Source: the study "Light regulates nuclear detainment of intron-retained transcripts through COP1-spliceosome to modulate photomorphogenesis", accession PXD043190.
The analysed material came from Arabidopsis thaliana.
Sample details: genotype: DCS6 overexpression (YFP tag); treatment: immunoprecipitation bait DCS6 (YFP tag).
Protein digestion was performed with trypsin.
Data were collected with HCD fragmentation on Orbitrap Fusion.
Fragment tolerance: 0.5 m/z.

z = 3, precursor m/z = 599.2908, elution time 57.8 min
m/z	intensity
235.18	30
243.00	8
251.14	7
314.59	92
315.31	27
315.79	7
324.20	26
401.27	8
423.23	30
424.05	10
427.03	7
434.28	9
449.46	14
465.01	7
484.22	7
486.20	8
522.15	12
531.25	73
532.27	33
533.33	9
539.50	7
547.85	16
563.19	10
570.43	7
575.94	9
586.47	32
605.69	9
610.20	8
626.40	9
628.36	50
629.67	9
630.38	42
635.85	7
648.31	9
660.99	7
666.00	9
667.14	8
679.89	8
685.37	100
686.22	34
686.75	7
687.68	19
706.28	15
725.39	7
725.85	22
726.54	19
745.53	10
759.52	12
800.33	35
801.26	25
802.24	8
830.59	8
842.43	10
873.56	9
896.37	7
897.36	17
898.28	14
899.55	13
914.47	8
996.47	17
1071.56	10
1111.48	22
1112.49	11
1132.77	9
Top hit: YVWHVPDVN(deam)GPPMQR, 85%; something else, 15%
Modifications: deamidation on N9 | Precursor mass error: -0.3 ppm | Share of listed intensity explained: 48% | Bonds covered: 6 of 14 | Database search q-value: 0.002 | Observed mass: 1794.851 Da | Order not fixed by the main ion series: Y1-H4, V5-D7, N9-G10, M13-R15
Peak labels:
235.18: a2
314.59: y5++
434.28: y3
449.46: b7++
531.25: y4
532.27: y4 M+1
575.94: b10-H2O++
586.47: b4
605.69: y11++
628.36: y5
685.37: y6 or b5
800.33: y7
897.36: b7
899.55: y8
996.47: b8
1111.48: y10 or b9